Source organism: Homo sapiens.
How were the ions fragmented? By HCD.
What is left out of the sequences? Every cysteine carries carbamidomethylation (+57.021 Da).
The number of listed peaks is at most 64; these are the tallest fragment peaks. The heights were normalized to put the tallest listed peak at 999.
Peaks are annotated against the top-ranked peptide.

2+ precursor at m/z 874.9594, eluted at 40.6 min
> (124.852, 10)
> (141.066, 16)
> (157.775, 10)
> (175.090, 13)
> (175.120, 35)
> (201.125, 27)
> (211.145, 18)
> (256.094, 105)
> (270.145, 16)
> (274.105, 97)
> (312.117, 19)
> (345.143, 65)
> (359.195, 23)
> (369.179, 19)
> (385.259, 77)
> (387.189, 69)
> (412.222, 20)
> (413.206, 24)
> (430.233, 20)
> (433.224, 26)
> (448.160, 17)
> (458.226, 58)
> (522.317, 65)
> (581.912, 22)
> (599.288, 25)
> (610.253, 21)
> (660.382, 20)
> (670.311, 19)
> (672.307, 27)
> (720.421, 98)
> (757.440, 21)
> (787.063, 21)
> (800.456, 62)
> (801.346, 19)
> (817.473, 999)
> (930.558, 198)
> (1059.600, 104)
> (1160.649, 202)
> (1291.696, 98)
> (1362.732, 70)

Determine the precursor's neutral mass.
Using (m/z − 1.00728) × 2, the mass is 1747.904 Da.

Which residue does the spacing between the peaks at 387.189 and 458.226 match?
The gap equals 71.037 and corresponds to alanine (A), which has a residue mass of 71.037.

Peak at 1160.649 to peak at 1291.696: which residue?
Subtraction gives 131.047, which matches the residue mass of methionine (M) (131.040).

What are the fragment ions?
817.473 y7 | 1160.649 y10 | 930.558 y8 | 256.094 b3-H2O | 1059.600 y9 | 720.421 y6 | 1291.696 y11 | 274.105 b3 | 385.259 y3 | 1362.732 y12 | 387.189 b4 | 522.317 y4 | 458.226 b5 | 175.120 y1 | 672.307 b7-H2O | 433.224 PPTH internal | 359.195 a4 | 430.233 a5 | 801.346 b8-H2O | 369.179 b4-H2O | 211.145 LP internal | 141.066 b2-H2O

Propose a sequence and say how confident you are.
ASDIAMTELPPTHPIR
ID confidence: almost certain, 99%

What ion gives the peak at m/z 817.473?
m/z 817.473 is labelled y7, which refers to the last 7 residues (PPTHPIR), charge 1+.